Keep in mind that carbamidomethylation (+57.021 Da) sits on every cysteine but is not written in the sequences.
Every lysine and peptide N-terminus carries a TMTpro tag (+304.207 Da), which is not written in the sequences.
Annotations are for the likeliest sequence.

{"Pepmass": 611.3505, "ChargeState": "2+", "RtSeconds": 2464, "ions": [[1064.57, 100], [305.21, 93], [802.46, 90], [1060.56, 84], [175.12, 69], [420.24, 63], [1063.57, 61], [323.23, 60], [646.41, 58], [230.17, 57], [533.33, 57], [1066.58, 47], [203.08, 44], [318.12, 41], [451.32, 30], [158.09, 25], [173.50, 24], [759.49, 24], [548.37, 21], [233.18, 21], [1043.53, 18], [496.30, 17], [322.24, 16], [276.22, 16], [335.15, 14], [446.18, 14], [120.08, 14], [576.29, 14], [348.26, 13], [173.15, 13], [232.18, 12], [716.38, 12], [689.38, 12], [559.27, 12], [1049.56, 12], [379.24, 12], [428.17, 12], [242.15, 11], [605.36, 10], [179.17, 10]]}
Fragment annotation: 175.12: y1 +R | 335.15: y2 +C | 576.29: y4 +LQ | 689.38: y5 +I | 802.46: y6 +I | 420.24: b1 +D | 533.33: b2 +I | 646.41: b3 +I | 759.49: b4 +L | 158.09: y1-NH3 | 318.12: y2-NH3 | 446.18: y3-NH3 | 559.27: y4-NH3 | 305.21: tag ion
Proposed sequence: DIILQCR 0.75 or DLLIQCR 0.10 or DLILQCR 0.10
Leucine and isoleucine cannot be told apart here.
Observed mass: 1220.686 Da

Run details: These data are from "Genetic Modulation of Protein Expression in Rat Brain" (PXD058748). Sample source (organism): Rattus norvegicus. Experimental condition: material: whole brain. Proteins were digested with trypsin. Spectra were acquired by HCD fragmentation; the instrument was Orbitrap Fusion.